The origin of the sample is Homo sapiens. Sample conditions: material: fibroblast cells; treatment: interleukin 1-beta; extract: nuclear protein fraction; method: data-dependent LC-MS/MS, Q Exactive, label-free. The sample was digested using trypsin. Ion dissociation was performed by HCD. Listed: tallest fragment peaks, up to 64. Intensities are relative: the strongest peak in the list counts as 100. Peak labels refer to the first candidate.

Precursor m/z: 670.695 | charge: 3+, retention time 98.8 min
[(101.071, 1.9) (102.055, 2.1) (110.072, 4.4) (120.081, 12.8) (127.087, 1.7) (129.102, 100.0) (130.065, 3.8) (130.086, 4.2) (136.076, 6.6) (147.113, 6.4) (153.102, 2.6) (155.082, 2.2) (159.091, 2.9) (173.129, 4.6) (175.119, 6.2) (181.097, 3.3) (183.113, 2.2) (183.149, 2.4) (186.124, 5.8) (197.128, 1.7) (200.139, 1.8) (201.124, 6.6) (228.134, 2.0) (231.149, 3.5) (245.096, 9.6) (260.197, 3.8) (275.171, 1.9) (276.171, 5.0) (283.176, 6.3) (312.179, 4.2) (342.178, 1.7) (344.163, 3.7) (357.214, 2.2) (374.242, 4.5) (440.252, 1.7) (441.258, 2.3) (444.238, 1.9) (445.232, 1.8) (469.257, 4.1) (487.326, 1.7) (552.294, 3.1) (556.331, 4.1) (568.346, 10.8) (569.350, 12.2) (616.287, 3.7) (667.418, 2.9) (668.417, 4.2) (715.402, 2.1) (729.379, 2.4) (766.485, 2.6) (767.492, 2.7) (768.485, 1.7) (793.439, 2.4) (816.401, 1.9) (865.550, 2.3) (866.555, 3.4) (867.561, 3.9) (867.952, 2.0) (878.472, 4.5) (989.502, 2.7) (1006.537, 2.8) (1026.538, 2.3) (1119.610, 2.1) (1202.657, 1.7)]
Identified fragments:
* 147.113 = y1
* 260.197 = y2
* 374.242 = y3
* 487.326 = y4
* 715.402 = y6
* 878.472 = y7
* 1006.537 = y8
* 1119.610 = y9
* 867.952 = y14 2+
* 276.171 = b2
* 129.102 = y1-H2O
* 130.086 = y1-NH3
* 357.214 = y3-NH3
* 989.502 = y8-NH3
* 1202.657 = y10-CH4SO
* 101.071 = immonium Q
* 120.081 = immonium F
* 136.076 = immonium Y
* 159.091 = immonium W
Proposed peptide: FKPGKWM(ox)IQYNNLNLK [0.99]
Modified residues: oxidation on M7 | Formula: C94H144N24O23S | Intensity explained: 51% | Bond coverage: 9 of 15 | Observed mass: 2009.063 Da | Order not shown by the fragments: F1-K2, P3-M7